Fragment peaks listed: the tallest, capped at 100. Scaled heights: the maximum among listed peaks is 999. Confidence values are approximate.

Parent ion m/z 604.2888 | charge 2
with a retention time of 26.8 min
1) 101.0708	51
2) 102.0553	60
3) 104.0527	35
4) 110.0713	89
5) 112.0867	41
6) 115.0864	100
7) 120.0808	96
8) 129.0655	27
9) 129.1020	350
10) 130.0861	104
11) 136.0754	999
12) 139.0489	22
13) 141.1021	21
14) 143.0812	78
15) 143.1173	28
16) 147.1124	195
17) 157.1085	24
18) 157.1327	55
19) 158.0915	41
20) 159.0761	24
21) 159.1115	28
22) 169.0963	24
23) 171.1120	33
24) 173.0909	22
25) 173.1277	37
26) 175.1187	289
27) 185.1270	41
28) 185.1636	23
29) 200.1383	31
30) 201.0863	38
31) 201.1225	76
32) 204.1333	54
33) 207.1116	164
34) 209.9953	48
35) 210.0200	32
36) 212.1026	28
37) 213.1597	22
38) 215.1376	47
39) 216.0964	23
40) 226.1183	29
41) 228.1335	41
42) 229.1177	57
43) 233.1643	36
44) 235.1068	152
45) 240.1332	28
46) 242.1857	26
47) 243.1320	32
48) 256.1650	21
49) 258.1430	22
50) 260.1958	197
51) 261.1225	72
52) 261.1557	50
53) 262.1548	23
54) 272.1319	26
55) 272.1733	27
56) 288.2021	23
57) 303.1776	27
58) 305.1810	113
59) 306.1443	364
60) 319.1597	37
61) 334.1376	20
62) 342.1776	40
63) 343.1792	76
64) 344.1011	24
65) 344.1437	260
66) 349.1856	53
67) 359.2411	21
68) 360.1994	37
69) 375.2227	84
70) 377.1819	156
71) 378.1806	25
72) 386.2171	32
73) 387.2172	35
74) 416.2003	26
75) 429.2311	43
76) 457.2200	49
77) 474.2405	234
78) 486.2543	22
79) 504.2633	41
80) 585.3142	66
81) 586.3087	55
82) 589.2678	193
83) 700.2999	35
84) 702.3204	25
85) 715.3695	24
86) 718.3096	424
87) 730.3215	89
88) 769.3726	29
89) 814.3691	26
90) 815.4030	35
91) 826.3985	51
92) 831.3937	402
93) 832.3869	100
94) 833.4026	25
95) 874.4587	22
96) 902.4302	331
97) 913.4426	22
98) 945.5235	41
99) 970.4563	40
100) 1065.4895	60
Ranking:
1. AAYAIEDNGQR (prob. 0.99)
PTMs: none; Calculated mass: 1206.5629 Da; Mass error: +0.1 ppm; Share of listed intensity explained: 55%; Backbone bonds with an ion: 9 of 10; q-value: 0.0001; Observed mass: 1206.563 Da; Order taken from the database: none
Annotation: y1 (175.1187); y2 (303.1776); y3 (360.1994); y4 (474.2405); y5 (589.2678); y6 (718.3096); y7 (831.3937); y7 2+ (416.2003); y8 (902.4302); y9 (1065.4895); b2 (143.0812); b3 (306.1443); b4 (377.1819); y1-H2O (157.1085); y1-NH3 (158.0915); y6-H2O (700.2999); y7-NH3 (814.3691); a2 (115.0864); a4 (349.1856); int. AI-CO (157.1327); int. AI (185.1270); int. AY-CO (207.1116); int. IE-CO (215.1376); int. AY (235.1068); int. IE (243.1320); imm(Q) (101.0708); imm(E) (102.0553); imm(R-NH3) (112.0867); imm(Y) (136.0754)

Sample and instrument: The protease here was trypsin. MS/MS acquired on Q Exactive HF.